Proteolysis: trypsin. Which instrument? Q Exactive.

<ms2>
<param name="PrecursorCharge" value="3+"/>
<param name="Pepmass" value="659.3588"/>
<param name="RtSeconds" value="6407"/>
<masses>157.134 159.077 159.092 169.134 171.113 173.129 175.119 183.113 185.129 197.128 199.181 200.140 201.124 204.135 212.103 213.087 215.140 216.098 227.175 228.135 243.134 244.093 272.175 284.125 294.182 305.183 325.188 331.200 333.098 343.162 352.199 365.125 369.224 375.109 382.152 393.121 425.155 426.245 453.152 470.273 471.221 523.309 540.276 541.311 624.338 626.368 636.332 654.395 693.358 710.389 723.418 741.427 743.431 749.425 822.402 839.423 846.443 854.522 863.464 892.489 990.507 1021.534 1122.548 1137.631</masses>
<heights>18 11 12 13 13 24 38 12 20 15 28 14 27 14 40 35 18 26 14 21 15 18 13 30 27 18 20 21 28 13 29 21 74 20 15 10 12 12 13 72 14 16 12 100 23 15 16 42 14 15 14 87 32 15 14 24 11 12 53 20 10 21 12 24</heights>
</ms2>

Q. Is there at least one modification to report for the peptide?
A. No reportable modification.

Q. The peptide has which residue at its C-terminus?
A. R, arginine.

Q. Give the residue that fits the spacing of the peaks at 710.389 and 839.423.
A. The separation is 129.034, consistent with glutamate (E) at residue mass 129.043.

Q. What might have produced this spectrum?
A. TNPNLGLEPDALSLATPPR
Estimated confidence: 99%

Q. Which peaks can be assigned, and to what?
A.
| m/z | ion |
|---|---|
| 157.13 | int(AL-CO) |
| 171.11 | int(LG) |
| 173.13 | int(LS-CO) |
| 175.12 | y1 |
| 183.11 | int(LS-H2O) |
| 185.13 | int(AL) |
| 200.14 | int(NL-CO) |
| 201.12 | int(LS) |
| 212.10 | int(NP) |
| 213.09 | int(PD) |
| 215.14 | int(LE-CO) |
| 216.10 | b2 |
| 228.14 | int(NL) |
| 243.13 | int(LE) |
| 272.18 | y2 |
| 284.13 | int(PDA) |
| 325.19 | int(PNL) |
| 352.20 | y3-NH3 |
| 369.22 | y3 |
| 470.27 | y4 |
| 523.31 | y5-H2O |
| 540.28 | b5 |
| 541.31 | y5 |
| 624.34 | int(PNLGLE) |
| 654.40 | y6 |
| 693.36 | b7-NH3 |
| 710.39 | b7 |
| 723.42 | y7-H2O |
| 741.43 | y7 |
| 822.40 | b8-NH3 |
| 839.42 | b8 |
| 854.52 | y8 |
| 1122.55 | b11 |
| 1137.63 | y11 |